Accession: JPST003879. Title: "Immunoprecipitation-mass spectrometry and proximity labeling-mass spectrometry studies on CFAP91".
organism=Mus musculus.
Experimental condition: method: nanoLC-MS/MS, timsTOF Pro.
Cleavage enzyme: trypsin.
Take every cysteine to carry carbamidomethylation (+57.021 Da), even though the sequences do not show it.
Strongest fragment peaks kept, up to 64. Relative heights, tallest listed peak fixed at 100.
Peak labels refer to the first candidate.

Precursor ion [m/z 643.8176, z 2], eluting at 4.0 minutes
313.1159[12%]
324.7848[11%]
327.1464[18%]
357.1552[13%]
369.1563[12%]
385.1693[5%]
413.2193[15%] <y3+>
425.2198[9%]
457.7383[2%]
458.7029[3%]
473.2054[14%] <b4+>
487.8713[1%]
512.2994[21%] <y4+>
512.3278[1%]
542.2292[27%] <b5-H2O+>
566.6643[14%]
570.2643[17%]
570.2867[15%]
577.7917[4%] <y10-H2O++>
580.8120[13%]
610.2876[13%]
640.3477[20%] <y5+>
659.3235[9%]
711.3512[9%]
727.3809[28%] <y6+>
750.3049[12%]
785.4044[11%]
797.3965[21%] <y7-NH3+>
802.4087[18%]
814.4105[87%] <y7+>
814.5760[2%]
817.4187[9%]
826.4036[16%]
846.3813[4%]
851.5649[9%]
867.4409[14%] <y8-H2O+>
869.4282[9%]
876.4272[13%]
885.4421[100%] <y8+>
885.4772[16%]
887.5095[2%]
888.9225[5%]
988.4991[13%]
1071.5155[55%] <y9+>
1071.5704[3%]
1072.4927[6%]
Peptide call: NTWASSQVHTR 99%
Calculated monoisotopic mass: 1285.6163 Da
Share of listed intensity explained: 55%
Measured neutral mass: 1285.621 Da